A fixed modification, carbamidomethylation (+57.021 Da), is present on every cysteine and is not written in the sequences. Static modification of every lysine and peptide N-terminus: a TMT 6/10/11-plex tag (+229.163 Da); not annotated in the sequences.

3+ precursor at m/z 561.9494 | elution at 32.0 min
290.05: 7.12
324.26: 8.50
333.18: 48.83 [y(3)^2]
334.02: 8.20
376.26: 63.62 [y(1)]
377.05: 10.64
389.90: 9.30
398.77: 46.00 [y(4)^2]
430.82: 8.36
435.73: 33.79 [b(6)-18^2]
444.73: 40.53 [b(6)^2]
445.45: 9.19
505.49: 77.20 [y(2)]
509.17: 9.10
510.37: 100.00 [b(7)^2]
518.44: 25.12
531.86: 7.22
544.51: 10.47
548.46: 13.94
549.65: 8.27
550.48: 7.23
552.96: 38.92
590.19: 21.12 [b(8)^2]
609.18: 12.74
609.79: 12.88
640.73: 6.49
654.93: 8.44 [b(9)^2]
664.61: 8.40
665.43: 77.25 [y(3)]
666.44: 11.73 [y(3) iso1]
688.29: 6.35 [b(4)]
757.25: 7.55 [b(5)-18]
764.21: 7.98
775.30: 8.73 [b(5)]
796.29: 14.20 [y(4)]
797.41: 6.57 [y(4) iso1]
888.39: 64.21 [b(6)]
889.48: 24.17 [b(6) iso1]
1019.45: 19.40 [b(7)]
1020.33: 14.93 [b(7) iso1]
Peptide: DEVDSLMCEK
Estimated confidence: high, 99%
PTMs: only the fixed ones | Formula: C64[13C]8H120N14[15N]2O25S2 | Bond coverage: 6 of 9 | Protein match: Serine/threonine-protein kinase N2 (PKN2, Q16513) | Position in protein: 697-706 | Taxon: Homo sapiens

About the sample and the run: Taxonomy: Homo sapiens. Sample conditions: material: cells (streptavidin-enriched proximity-labeled proteins); genotype: doxycycline-inducible AT1R-APEX overexpression; extract: biotin-streptavidin enrichment; method: TMT multiplexed labeling, Orbitrap. Digest: trypsin. Spectra were acquired by CID fragmentation. Fragment m/z values are accurate only to about 0.5.